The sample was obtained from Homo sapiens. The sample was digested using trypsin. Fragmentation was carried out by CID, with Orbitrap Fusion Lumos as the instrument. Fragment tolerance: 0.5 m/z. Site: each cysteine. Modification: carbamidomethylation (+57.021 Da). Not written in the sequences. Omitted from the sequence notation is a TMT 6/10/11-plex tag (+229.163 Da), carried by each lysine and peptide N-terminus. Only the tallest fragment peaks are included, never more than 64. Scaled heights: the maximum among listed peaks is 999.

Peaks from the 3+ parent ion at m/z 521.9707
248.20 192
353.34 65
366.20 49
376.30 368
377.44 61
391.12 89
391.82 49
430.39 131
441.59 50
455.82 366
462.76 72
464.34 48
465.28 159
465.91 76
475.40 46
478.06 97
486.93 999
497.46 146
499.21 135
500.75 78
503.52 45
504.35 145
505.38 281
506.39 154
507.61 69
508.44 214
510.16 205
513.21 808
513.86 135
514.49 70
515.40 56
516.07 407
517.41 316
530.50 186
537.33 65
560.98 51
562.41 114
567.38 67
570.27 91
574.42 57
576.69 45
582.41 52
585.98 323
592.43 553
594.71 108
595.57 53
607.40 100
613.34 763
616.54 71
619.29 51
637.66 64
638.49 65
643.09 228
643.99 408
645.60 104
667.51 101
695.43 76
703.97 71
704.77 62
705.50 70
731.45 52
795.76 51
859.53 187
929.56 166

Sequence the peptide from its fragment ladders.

The precursor has m/z 521.9707 and charge 3+, which gives a neutral mass of 1562.890 Da.

Stepping through the y ions from the C-terminus, beginning from water plus a proton (19.018):
y1 376.30: +357.28 = K(+229.16)
y2 505.38: +129.08 = E
y3 592.43: +87.05 = S
y4 705.50: +113.07 = L/I
From the last y ion up to MH+: 858.40 = a gap, left open

b ions, from the N-terminus, starting at a proton (1.007):
b? 503.52: +502.51 = a gap that could be C(+57.02) + L/I, or S + W, after taking off the terminal +229.16
b? 616.54: +113.02 = L/I
b? 731.45: +114.91 = D
b? 859.53: +128.08 = Q

These singly charged ions give only part of the sequence: [502.51 Da]LDQLSEK. L = Leu or Ile.

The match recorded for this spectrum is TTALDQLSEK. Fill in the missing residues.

502.51 = [TMT6plex]-TTA (calculated 502.295)
The peptide's calculated mass is 1562.892 Da.

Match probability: 99%
What each peak is:
mz,ion
376.30,y1
377.44,y1 isotope
430.39,b6^2+
478.06,b7-H2O^2+
486.93,b7^2+
503.52,b3
505.38,y2
516.07,precursor-H2O^3+
530.50,b8^2+
574.42,y3-H2O
585.98,b9-H2O^2+
592.43,y3
594.71,b9^2+
616.54,b4
705.50,y4
731.45,b5
859.53,b6